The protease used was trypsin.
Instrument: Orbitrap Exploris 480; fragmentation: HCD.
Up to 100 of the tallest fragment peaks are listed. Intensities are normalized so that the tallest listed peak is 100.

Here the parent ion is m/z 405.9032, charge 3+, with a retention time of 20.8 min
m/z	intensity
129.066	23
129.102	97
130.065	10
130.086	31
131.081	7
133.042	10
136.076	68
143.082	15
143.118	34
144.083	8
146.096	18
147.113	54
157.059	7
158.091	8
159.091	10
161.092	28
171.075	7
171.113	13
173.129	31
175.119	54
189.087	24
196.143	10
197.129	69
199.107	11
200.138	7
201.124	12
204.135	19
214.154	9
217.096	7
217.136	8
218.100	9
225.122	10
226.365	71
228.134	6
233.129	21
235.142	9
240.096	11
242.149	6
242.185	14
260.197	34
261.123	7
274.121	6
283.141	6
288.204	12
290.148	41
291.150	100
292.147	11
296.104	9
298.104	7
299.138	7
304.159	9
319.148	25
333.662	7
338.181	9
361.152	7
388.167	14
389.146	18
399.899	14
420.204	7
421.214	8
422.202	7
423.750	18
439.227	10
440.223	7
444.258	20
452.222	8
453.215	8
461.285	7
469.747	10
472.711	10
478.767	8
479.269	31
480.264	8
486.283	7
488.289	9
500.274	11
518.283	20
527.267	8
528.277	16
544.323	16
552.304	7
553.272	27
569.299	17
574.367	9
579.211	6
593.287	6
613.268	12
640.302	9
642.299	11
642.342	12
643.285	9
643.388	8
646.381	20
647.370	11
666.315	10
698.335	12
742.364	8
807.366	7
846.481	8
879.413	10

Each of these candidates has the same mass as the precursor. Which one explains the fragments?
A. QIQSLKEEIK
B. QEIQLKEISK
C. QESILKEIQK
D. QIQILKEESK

A

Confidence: secure
Fragment matches: y1-H2O 129.102, y1-NH3 130.086, y1 147.113, a2 214.154, b2-NH3 225.122, b2 242.149, y2-H2O 242.185, y2 260.197, parent-H2O^3 399.899, y7^2 423.750, b4-H2O 439.227, b8-H2O^2 469.747, y8-NH3^2 479.269, y4-H2O 500.274, y4 518.283, y9^2 544.323, y5 646.381